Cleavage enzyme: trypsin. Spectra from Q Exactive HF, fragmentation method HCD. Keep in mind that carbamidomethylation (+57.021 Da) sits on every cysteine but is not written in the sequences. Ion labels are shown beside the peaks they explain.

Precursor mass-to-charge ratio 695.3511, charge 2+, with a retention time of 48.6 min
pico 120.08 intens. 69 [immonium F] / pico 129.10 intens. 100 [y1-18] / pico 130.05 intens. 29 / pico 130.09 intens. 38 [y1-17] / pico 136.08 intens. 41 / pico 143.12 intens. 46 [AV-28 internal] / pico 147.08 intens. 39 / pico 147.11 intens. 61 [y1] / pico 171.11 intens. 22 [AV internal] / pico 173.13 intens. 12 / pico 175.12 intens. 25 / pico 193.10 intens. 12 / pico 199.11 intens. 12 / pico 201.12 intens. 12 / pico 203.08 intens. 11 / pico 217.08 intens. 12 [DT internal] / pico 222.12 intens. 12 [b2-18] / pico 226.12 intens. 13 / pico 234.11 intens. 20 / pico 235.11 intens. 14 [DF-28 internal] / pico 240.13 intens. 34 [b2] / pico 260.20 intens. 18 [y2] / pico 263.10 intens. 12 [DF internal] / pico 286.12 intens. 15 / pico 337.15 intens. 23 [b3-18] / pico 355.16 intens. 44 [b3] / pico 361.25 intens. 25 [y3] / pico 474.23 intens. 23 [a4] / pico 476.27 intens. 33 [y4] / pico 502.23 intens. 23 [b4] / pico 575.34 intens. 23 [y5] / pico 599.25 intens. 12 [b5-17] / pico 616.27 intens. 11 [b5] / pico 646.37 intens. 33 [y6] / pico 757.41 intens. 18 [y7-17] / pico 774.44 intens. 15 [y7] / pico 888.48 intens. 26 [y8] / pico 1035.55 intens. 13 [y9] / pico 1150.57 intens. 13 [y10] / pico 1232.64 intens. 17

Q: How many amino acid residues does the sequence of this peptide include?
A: Number of residues: 12.

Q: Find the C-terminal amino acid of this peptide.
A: Lysine (K).

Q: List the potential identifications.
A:
1) [Gln->pyro-Glu]-QKDFNQAVDTLK 0.99

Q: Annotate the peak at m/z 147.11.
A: The signal at m/z 147.11 is annotated y1: the last residue (K), charge 1+.

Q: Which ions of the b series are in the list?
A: b2, b3, b4 and b5.

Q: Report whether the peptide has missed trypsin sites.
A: 1, on the C-terminal side of K2.

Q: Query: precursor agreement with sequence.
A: The mass error is -4.3 ppm, as the calculated m/z is 695.3541.